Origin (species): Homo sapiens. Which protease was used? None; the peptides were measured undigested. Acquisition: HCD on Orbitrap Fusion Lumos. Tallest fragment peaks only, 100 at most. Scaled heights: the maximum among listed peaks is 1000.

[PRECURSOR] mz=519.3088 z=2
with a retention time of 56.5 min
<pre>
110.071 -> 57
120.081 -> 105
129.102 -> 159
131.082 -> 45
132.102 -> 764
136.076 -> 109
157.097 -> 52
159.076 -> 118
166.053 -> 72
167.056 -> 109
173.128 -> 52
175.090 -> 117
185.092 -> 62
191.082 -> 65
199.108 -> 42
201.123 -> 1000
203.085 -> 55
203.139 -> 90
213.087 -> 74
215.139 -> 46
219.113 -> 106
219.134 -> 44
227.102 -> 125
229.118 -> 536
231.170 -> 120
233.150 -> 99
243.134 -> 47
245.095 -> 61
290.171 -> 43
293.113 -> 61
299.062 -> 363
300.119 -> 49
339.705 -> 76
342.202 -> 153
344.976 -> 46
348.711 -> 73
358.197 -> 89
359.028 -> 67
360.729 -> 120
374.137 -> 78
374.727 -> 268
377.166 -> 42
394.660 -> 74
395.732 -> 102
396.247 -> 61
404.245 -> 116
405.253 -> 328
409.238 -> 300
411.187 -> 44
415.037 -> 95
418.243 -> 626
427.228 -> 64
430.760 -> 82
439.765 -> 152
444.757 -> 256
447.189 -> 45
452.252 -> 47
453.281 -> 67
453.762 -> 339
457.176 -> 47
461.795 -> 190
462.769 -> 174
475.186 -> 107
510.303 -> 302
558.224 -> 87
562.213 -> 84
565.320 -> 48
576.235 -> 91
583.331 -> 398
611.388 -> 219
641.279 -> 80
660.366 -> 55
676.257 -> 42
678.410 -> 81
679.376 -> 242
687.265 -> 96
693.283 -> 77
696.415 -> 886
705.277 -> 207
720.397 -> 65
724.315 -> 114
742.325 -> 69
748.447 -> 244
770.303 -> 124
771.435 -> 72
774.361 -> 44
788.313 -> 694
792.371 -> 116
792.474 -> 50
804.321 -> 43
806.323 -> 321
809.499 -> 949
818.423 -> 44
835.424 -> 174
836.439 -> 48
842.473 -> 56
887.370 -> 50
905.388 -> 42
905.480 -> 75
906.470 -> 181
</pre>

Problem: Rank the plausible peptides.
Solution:
1. DLLLRHSAL (prob. 0.99)

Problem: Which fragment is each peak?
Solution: y1 at 132.102; y2 at 203.139; y3 at 290.171; y4 at 427.228; y5 at 583.331; y6 at 696.415; y6++ at 348.711; y7 at 809.499; y7++ at 405.253; y8++ at 461.795; b2 at 229.118; b3 at 342.202; b5 at 611.388; b6 at 748.447; b6++ at 374.727; b7++ at 418.243; b8++ at 453.762; y5-H2O at 565.320; y6-H2O at 678.410; y6-H2O++ at 339.705; y7-NH3 at 792.474; y7-H2O++ at 396.247; y8-NH3++ at 453.281; b7-H2O++ at 409.238; b8-H2O++ at 444.757; a2 at 201.123; prec-H2O++ at 510.303; int(SA-CO) at 131.082; int(SA) at 159.076; imm. H at 110.071
Likely interfering peptide: SPDFDNQTL, charge 2, m/z 518.73; its peaks: b2 at 185.092; y2 at 233.150; b3 at 300.119; b4 at 447.189; b5 at 562.213; b6 at 676.257; b7 at 804.321